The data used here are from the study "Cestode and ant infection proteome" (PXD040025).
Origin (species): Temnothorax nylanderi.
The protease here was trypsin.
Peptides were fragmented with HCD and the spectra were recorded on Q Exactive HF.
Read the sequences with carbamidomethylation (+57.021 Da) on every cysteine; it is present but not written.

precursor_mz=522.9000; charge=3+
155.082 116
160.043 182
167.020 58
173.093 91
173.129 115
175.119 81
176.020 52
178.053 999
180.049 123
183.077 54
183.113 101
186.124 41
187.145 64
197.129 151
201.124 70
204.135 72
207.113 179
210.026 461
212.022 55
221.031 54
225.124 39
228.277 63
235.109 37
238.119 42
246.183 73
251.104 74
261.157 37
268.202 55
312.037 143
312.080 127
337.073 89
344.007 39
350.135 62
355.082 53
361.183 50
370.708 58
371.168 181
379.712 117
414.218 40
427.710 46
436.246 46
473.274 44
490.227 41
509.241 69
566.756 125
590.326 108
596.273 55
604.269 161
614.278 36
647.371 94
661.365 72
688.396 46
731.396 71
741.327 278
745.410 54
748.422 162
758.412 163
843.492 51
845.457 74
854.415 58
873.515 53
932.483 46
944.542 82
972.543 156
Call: EASFDYLHNEGER [0.99]
Modified residues: none | Theoretical neutral mass: 1565.6746 Da | Precursor mass error: +2.2 ppm | Share of listed intensity explained: 18% | Backbone bonds with an ion: 8 of 12 | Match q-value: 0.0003 | Observed mass: 1565.678 Da | Order taken from the database: E1-F4, G11-E12
Peaks accounted for:
y6	741.327
y6++	371.168
y5	604.269
y9++	566.756
a2	173.093
y1	175.119
y8++	509.241
y7	854.415
b2-H2O	183.077
y3	361.183
y7++	427.710
y4	490.227
Likely also present: LSSPATLNSR, charge 2, m/z 523.29; its peaks: b2 201.124, y5 590.326, y6 661.365, y7 758.412, y9 932.483